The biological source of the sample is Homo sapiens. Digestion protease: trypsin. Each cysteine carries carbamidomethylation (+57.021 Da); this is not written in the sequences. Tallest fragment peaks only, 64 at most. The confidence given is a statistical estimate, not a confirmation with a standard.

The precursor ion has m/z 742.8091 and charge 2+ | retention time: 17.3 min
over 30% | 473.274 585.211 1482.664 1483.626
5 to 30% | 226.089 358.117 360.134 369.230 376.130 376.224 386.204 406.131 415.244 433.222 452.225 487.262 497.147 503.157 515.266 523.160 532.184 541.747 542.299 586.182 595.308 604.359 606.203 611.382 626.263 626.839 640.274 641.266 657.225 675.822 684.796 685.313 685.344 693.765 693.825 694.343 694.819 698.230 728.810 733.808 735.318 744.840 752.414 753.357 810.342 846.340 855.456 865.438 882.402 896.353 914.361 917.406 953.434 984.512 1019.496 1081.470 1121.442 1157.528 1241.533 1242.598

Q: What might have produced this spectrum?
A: ENCQAELS[+79.9663]PAASK (99%)

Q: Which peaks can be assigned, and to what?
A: b5-H2O 585.211 | y5 473.274 | y9 953.434 | p-H2O 2+ 733.808 | y9-H3PO4 855.456 | y8 882.402 | y6 640.274 | a3 376.130 | p-H3PO4 2+ 693.825 | internal CQA 360.134 | b4 532.184 | y4 376.224 | y11 1241.533 | y7 753.357 | y6-H3PO4 542.299

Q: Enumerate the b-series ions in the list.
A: b4.

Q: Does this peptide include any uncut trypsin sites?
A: None were missed.